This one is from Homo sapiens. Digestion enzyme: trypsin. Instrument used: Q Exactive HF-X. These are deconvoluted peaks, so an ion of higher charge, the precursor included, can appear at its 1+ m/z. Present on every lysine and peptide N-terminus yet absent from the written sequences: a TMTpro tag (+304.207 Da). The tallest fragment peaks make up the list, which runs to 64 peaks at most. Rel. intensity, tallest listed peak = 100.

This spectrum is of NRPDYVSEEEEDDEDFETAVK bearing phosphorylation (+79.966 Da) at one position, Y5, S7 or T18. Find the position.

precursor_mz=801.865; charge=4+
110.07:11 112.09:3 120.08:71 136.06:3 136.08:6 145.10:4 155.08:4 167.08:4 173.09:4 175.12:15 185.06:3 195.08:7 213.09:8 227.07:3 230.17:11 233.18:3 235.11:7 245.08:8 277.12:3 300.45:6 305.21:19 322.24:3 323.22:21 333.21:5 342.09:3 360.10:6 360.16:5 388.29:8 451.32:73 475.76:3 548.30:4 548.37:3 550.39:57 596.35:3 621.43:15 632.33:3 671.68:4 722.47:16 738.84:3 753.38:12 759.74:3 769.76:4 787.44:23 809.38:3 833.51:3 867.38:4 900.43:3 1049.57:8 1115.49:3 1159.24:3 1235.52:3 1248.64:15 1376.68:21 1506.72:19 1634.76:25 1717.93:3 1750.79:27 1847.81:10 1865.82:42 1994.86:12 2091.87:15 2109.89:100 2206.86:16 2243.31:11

S7 accounts for b5^2+ at 475.76 and b6 at 1049.57, which Y5 cannot do. The observation of y4 at 722.47 and b15 at 2206.86 is consistent with S7 and inconsistent with T18. The answer is S7, corresponding to NRPDYVS[+79.9663]EEEEDDEDFETAVK.

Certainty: 0.99
Labelled peaks:
451.32: y1
550.39: y2
621.43: y3
722.47: y4
787.44: b4
475.76: b5^2+
1049.57: b6
2206.86: b15
833.51: y5-H2O
548.30: y7-H2O^2+
1376.68: b9-H3PO4
1634.76: b11-H3PO4
145.10: internal TA-CO
155.08: internal TA-H2O
173.09: internal TA
213.09: internal PD
227.07: internal ED-H2O
245.08: internal ED
277.12: internal FE
342.09: internal EDD-H2O
360.10: internal EDD
112.09: R-NH3 immonium
120.08: F immonium
136.08: Y immonium
305.21: intact tag